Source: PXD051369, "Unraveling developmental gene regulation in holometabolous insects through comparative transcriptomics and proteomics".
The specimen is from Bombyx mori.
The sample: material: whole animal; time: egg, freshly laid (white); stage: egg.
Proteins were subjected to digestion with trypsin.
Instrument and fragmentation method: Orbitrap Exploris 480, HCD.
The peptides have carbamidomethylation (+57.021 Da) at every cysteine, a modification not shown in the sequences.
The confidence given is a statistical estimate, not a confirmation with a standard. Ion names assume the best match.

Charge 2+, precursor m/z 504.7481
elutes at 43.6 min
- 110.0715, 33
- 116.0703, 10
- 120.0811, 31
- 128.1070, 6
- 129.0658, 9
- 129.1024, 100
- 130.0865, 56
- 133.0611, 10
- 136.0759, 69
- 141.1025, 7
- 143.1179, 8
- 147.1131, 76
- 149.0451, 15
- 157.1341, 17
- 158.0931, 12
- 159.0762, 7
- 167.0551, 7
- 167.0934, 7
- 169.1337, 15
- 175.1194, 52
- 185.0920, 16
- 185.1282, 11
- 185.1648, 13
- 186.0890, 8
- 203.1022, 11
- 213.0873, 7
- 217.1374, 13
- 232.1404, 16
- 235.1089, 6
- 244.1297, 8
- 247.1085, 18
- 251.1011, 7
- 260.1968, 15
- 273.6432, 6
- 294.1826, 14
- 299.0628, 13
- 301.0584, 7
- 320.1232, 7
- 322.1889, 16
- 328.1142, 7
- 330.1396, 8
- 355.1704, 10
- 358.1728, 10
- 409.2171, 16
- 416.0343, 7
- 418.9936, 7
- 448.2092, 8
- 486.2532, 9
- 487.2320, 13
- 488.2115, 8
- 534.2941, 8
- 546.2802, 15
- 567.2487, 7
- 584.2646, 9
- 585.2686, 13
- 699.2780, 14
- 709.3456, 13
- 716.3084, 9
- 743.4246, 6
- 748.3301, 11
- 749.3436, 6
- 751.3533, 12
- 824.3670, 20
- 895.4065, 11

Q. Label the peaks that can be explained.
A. {"175.1194": "y1", "322.1889": "y2", "409.2171": "y3", "546.2802": "y4", "273.6432": "y4^2", "709.3456": "y5", "355.1704": "y5^2", "824.3670": "y6", "895.4065": "y7", "448.2092": "y7^2", "185.1282": "b2", "158.0931": "y1-NH3", "157.1341": "a2", "110.0715": "Imm-H", "120.0811": "Imm-F", "136.0759": "Imm-Y"}

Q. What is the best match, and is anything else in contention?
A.
- LADYHSFR, probability 0.99

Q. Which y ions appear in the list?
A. y1, y2, y3, y4, y5, y6 and y7.

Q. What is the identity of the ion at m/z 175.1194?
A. Peak m/z 175.1194 -> y1: the last residue (R), charge 1+.

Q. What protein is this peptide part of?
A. E3 ubiquitin-protein ligase (A0A8R2LUB2), residues 82 to 89.

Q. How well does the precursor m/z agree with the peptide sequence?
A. Error in ppm: -0.8 (calculated m/z 504.7485).